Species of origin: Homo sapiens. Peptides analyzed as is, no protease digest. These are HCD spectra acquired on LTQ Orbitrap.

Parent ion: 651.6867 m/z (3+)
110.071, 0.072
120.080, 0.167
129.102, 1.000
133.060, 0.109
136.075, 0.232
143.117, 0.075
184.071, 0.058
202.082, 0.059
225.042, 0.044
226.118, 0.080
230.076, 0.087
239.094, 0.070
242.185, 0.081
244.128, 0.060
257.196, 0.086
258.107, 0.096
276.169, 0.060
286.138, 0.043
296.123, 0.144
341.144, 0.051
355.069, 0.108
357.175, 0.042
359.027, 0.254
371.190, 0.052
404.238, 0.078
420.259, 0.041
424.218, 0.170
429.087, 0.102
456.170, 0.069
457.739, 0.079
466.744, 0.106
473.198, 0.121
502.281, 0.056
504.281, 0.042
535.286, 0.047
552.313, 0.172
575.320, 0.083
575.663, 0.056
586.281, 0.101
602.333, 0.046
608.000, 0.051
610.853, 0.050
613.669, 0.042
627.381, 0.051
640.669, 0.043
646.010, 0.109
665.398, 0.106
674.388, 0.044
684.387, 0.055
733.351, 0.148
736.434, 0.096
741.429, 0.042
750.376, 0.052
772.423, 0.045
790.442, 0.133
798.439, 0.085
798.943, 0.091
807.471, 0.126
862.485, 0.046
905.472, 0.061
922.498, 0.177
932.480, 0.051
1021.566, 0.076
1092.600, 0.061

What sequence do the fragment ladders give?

The precursor, m/z 651.6867 with charge state 3+, has neutral mass 1952.038 Da.

y series, C-terminal end first, starting from the mass of water plus a proton (19.018):
y1 133.060: +114.042 = N
y2 296.123: +163.063 = Y
y3 424.218: +128.095 = K
y4 552.313: +128.095 = K
y5 665.398: +113.085 = L/I
y6 736.434: +71.036 = A
y7 807.471: +71.037 = A
y8 922.498: +115.027 = D
y9 1021.566: +99.068 = V
y10 1092.600: +71.034 = A
The last y ion falls 860.45 short of MH+, which corresponds to a stretch of undetermined residues

b ions, from the N-terminus, starting at a proton (1.007):
b2 230.076: +229.069 = maybe D + N; order not shown
b4 473.198: +243.122 = maybe D + K, or R + S; order not shown
b5 586.281: +113.083 = L/I
b6 733.351: +147.070 = F
b8 932.480: +199.129 = maybe A + K; order not shown

Across the two ladders, b 733.351 to the complement of y 1092.600: 128.10 = K

These singly charged ions give only part of the sequence: {229.069}{243.122}LFKAVDAALKKYN. Any L could be I.

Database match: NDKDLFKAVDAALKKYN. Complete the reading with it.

ND weighs 229.070, for the gap of 229.069.
KD weighs 243.122, for the gap of 243.122.
Its calculated mass is 1952.037 Da, and the precursor gives 1952.038.

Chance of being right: 0.99
Ion assignments:
m/z 136.075: imm Y
m/z 922.498: y8
m/z 552.313: y4
m/z 424.218: y3
m/z 120.080: imm F
m/z 733.351: b6
m/z 296.123: y2
m/z 790.442: y7-17
m/z 807.471: y7
m/z 473.198: b4
m/z 646.010: p-17^3
m/z 133.060: y1
m/z 665.398: y5
m/z 466.744: b8^2
m/z 586.281: b5
m/z 258.107: int DAA
m/z 736.434: y6
m/z 798.943: y14^2 M+1
m/z 230.076: b2
m/z 257.196: int KK
m/z 798.439: y14^2
m/z 242.185: int LK
m/z 457.739: b8-18^2
m/z 404.238: y7^2
m/z 1021.566: y9
m/z 456.170: b4-17
m/z 905.472: y8-17
m/z 1092.600: y10
m/z 244.128: int DK
m/z 276.169: int FK
m/z 202.082: a2
m/z 502.281: y9-18^2
m/z 684.387: y12^2
m/z 371.190: int DAAL
m/z 341.144: b3-17
m/z 932.480: b8
m/z 610.853: y11^2
m/z 535.286: y4-17
m/z 862.485: y15^2
m/z 602.333: y11-17^2
m/z 286.138: int AVD
m/z 613.669: y16^3
m/z 357.175: int AVDA
m/z 504.281: int KDLF
m/z 420.259: int KKY